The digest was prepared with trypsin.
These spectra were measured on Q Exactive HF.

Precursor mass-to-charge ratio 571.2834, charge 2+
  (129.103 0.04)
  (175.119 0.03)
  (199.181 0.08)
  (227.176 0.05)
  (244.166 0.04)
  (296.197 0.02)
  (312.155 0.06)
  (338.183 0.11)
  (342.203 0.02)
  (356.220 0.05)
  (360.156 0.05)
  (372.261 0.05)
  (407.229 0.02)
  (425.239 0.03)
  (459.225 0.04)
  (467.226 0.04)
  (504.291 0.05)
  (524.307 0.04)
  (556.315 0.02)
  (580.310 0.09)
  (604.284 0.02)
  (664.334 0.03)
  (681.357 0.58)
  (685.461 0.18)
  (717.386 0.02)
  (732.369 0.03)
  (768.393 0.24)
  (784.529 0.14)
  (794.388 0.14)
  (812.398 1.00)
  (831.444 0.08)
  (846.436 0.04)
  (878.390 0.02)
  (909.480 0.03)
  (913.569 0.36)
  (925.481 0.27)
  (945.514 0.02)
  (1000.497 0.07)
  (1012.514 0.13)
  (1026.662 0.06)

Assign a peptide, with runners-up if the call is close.
DTIMTLEYR (prob. 99%)

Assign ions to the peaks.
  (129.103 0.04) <unknown>
  (175.119 0.03) <y1>
  (199.181 0.08) <unknown>
  (227.176 0.05) <unknown>
  (244.166 0.04) <unknown>
  (296.197 0.02) <unknown>
  (312.155 0.06) <b3-H2O>
  (338.183 0.11) <y2>
  (342.203 0.02) <unknown>
  (356.220 0.05) <unknown>
  (360.156 0.05) <unknown>
  (372.261 0.05) <unknown>
  (407.229 0.02) <unknown>
  (425.239 0.03) <unknown>
  (459.225 0.04) <unknown>
  (467.226 0.04) <y3>
  (504.291 0.05) <unknown>
  (524.307 0.04) <unknown>
  (556.315 0.02) <unknown>
  (580.310 0.09) <y4>
  (604.284 0.02) <unknown>
  (664.334 0.03) <y5-NH3>
  (681.357 0.58) <y5>
  (685.461 0.18) <unknown>
  (717.386 0.02) <unknown>
  (732.369 0.03) <unknown>
  (768.393 0.24) <unknown>
  (784.529 0.14) <unknown>
  (794.388 0.14) <y6-H2O>
  (812.398 1.00) <y6>
  (831.444 0.08) <unknown>
  (846.436 0.04) <unknown>
  (878.390 0.02) <unknown>
  (909.480 0.03) <unknown>
  (913.569 0.36) <unknown>
  (925.481 0.27) <y7>
  (945.514 0.02) <unknown>
  (1000.497 0.07) <unknown>
  (1012.514 0.13) <unknown>
  (1026.662 0.06) <unknown>

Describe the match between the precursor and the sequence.
The theoretical value, m/z 571.2815, yields a relative error of +3.3 ppm.

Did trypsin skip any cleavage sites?
Missed sites: 0.

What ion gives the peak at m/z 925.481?
The ion observed at m/z 925.481 is y7. It represents the last 7 residues (IMTLEYR), charge 1+.

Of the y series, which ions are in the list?
y1, y2, y3, y4, y5, y6 and y7.